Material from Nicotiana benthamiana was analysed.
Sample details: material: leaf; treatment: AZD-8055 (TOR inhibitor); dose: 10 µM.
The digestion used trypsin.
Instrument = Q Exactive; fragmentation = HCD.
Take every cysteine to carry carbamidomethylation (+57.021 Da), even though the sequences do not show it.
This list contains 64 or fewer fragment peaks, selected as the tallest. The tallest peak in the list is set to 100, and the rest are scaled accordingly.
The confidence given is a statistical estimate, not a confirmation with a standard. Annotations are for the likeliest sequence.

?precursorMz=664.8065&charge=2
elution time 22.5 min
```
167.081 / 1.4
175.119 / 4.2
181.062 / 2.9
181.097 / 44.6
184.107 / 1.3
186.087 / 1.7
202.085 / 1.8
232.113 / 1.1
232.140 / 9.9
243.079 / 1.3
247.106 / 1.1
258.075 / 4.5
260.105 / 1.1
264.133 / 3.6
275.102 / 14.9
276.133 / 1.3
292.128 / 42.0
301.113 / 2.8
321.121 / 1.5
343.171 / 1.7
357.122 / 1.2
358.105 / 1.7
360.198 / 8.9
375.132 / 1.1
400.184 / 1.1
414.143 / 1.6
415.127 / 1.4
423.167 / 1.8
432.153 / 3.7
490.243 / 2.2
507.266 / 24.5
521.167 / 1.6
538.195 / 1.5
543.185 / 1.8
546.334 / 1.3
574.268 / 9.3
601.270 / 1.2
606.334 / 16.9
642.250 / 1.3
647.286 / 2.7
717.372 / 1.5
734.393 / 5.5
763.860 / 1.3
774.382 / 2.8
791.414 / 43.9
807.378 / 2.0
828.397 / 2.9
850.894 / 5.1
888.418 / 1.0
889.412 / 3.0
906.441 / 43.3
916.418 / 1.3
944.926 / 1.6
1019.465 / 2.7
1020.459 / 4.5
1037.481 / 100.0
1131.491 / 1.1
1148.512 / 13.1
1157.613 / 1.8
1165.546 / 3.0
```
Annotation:
175.119 y1 +R
232.140 y2 +G
360.198 y3 +Q
507.266 y4 +F
606.334 y5 +V
734.393 y6 +Q
791.414 y7 +G
906.441 y8 +D
1037.481 y9 +M
1165.546 y10 +Q
292.128 b2 +YQ
423.167 b3 +M
538.195 b4 +D
343.171 y3-NH3
490.243 y4-NH3
717.372 y6-NH3
774.382 y7-NH3
889.412 y8-NH3
1019.465 y9-H2O
1020.459 y9-NH3
1148.512 y10-NH3
574.268 y10-H2O 2+
275.102 b2-NH3
521.167 b4-NH3
264.133 a2
186.087 GQ internal
232.113 QM-CO internal
260.105 QM internal
276.133 FQ internal
301.113 DGQ internal
375.132 QMD internal
400.184 DGQV internal
432.153 QMDG internal
Leading candidate: YQMDGQVFQGR
P(correct): 99%
Alternative assignments: none found
Modified residues: none | Molecular formula: C57H85N17O18S | Error: +0.4 ppm | Intensity explained: 80% | Backbone bonds with an ion: 10 of 10 | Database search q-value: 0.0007 | Measured neutral mass: 1327.598 Da | Order not fixed by the main ion series: none